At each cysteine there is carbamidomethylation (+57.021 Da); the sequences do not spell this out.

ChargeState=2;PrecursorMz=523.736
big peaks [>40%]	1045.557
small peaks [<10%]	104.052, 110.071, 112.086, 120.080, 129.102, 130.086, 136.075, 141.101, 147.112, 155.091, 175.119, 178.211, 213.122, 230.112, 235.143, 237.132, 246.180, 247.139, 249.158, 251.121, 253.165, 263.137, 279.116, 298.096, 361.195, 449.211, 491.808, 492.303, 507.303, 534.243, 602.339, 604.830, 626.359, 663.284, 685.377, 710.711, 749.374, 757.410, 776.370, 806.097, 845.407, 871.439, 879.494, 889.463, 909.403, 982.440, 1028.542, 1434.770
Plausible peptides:
* HCM[Oxidation]QLWR, 90%
Modifications: oxidation on M3
Chemical formula: C44H67N15O11S2
Matched intensity: 17%
Cleavages seen: 5 of 6
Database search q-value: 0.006
Observed mass: 1045.457 Da
Assignments: 104.052 immonium M, 110.071 immonium H, 112.086 immonium R-17, 175.119 y1, 298.096 b2, 361.195 y2, 602.339 y4, 685.377 y5-64, 749.374 y5, 845.407 y6-64, 909.403 y6

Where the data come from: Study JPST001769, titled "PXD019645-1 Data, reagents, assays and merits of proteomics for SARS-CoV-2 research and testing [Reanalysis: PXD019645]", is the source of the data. Protein digestion was performed with trypsin. Mass spectrometer used: Orbitrap Fusion Lumos.